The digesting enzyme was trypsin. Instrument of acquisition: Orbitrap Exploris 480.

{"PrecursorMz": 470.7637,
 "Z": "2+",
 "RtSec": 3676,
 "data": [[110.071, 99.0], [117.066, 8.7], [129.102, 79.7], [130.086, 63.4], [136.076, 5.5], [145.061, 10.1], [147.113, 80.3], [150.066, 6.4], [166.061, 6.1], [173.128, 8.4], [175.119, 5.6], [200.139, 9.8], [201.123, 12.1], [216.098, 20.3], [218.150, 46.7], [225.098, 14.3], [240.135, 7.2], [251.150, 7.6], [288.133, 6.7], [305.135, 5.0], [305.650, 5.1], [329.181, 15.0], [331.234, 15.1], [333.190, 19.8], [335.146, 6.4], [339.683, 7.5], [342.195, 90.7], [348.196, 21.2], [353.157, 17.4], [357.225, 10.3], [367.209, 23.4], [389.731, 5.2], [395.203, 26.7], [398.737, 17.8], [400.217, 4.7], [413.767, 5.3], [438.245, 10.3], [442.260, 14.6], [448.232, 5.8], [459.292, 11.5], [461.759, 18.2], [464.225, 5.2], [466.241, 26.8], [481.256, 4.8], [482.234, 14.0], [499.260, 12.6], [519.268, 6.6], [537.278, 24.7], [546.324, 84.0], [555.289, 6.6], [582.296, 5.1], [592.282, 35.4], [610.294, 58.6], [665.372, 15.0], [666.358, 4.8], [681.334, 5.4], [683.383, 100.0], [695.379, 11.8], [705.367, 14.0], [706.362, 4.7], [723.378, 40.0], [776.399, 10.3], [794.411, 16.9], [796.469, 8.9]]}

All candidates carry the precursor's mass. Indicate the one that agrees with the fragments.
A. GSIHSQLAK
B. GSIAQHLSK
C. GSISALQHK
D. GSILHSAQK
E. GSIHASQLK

It's A: GSIHSQLAK.

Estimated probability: 0.99
Annotation: 683.383 -> y(6)+, 110.071 -> imm. H, 342.195 -> y(6)++, 546.324 -> y(5)+, 147.113 -> y(1)+, 129.102 -> y(1)-H2O+, 130.086 -> y(1)-NH3+, 610.294 -> b(6)+, 218.150 -> y(2)+, 723.378 -> b(7)+, 592.282 -> b(6)-H2O+, 466.241 -> int IHSQ, 395.203 -> b(4)+, 367.209 -> a(4)+, 216.098 -> int SQ, 333.190 -> y(6)-H2O++, 461.759 -> parent-H2O++, 398.737 -> y(7)++, 353.157 -> int HSQ, 794.411 -> b(8)+, 331.234 -> y(3)+, 329.181 -> int SQL, 665.372 -> y(6)-H2O+, 225.098 -> int HS, 482.234 -> b(5)+, 705.367 -> b(7)-H2O+, 201.123 -> y(2)-NH3+, 695.379 -> a(7)+, 459.292 -> y(4)+, 776.399 -> b(8)-H2O+, 145.061 -> b(2)+, 200.139 -> y(2)-H2O+, 796.469 -> y(7)+, 117.066 -> a(2)+, 251.150 -> int IH, 240.135 -> b(3)-H2O+, 335.146 -> int HSQ-H2O, 389.731 -> y(7)-H2O++, 464.225 -> b(5)-H2O+, 305.650 -> b(6)++, 582.296 -> a(6)+, 666.358 -> y(6)-NH3+, 400.217 -> int SQLA